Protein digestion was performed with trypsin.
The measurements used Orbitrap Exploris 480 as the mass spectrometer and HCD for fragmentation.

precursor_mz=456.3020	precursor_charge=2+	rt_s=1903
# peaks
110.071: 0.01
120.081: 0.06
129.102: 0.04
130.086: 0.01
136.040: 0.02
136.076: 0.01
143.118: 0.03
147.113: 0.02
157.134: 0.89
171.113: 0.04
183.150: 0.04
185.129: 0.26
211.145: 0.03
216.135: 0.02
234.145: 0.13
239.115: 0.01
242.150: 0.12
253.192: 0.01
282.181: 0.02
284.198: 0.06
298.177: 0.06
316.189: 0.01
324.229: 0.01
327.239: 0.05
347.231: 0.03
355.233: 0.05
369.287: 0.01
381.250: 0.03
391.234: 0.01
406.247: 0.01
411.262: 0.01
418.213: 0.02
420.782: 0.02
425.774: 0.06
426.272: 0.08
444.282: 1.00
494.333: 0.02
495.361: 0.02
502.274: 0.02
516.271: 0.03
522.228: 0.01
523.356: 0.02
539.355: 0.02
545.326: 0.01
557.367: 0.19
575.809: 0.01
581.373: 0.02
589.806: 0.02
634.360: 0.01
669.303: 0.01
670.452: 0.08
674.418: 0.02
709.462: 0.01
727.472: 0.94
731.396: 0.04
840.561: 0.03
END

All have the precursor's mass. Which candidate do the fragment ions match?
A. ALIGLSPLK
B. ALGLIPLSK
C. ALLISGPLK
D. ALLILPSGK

Answer: B
Matches (b and y ions) = 8 for A, 12 for B, 5 for C and 5 for D.

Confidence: very strong
Labelled peaks:
y(1)-H2O: 129.102
y(1)-NH3: 130.086
int. LG-CO: 143.118
y(1): 147.113
a(2): 157.134
int. LG: 171.113
int. IP-CO: 183.150
b(2): 185.129
int. IP: 211.145
y(2)-H2O: 216.135
y(2): 234.145
b(3): 242.150
int. LGL: 284.198
int. PLS: 298.177
int. LIP: 324.229
a(4): 327.239
y(3): 347.231
b(4): 355.233
int. GLIP: 381.250
int. IPLS: 411.262
y(8)^2: 420.782
y(4)-H2O: 426.272
y(4): 444.282
y(5)-H2O: 539.355
y(5): 557.367
y(6): 670.452
y(7)-H2O: 709.462
y(7): 727.472
y(8): 840.561